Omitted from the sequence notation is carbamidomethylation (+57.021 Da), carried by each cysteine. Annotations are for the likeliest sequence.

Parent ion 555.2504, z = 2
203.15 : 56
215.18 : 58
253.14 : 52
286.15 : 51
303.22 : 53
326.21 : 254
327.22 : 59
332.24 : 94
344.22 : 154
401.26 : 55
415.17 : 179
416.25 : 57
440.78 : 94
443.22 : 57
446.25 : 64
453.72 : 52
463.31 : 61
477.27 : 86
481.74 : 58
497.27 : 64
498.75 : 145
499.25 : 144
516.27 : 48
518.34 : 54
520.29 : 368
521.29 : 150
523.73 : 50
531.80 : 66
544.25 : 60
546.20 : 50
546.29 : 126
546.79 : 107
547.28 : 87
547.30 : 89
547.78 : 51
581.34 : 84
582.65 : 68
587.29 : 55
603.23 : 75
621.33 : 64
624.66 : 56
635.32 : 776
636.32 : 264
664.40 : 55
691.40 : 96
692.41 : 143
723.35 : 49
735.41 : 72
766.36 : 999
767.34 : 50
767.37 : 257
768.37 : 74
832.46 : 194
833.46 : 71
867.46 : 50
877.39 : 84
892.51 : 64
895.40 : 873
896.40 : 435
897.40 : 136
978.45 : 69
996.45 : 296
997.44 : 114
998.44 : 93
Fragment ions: y3 (332.24), y4 (463.31), y5 (520.29), y6 (635.32), y7 (766.36), y8 (895.40), y9 (996.45), y9++ (498.75), b2 (215.18), b3 (344.22), b8 (892.51), y4-NH3 (446.25), y8-H2O (877.39), y9-H2O (978.45), b3-H2O (326.21), prec-H2O++ (546.29), y5 iso1 (521.29), y6 iso1 (636.32), y7 iso1 (767.34), y8 iso1 (896.40), y9 iso1 (997.44)
Call: LTEMDGMNAK
ID confidence: 99%
Mods: none | Theoretical neutral mass: 1108.4893 Da | Mass error: -2.7 ppm | Backbone bonds with an ion: 8 of 9 | Neutral mass: 1108.486 Da

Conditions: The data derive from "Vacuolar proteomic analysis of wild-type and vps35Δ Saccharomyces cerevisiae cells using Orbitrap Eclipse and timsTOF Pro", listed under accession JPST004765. Source species: Saccharomyces cerevisiae. The protein sample was treated with trypsin for digestion. The fragment scans are low resolution (about ±0.5 m/z).